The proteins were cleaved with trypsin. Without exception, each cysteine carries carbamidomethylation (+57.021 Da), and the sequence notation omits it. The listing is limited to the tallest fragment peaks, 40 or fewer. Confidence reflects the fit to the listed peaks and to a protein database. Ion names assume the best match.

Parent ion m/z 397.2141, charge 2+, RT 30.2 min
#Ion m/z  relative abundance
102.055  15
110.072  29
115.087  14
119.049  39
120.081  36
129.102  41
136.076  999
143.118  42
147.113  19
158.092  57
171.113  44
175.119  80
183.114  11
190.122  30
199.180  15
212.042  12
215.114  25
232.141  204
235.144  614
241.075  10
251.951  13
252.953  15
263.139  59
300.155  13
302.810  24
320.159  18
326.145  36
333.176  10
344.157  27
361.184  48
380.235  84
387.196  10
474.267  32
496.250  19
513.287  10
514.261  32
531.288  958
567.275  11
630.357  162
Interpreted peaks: {"136.076": "immonium Y", "531.288": "y(5)", "235.144": "a(2)", "232.141": "y(2)", "630.357": "y(6)", "175.119": "y(1)", "263.139": "b(2)", "158.092": "y(1)-NH3", "361.184": "y(3)", "171.113": "int. GL", "143.118": "int. GL-CO", "514.261": "y(5)-NH3", "474.267": "y(4)", "344.157": "y(3)-NH3", "215.114": "y(2)-NH3", "320.159": "b(3)", "102.055": "immonium E", "300.155": "int. GLE"}
Sequence: YVGLEGR
Reliability: 99%
Could also be: -
PTMs: none | Chemical formula: C35H56N10O11 | Calculated monoisotopic mass: 792.4130 Da | Error: +0.8 ppm | Matched intensity: 87% | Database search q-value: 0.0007 | Observed mass: 792.414 Da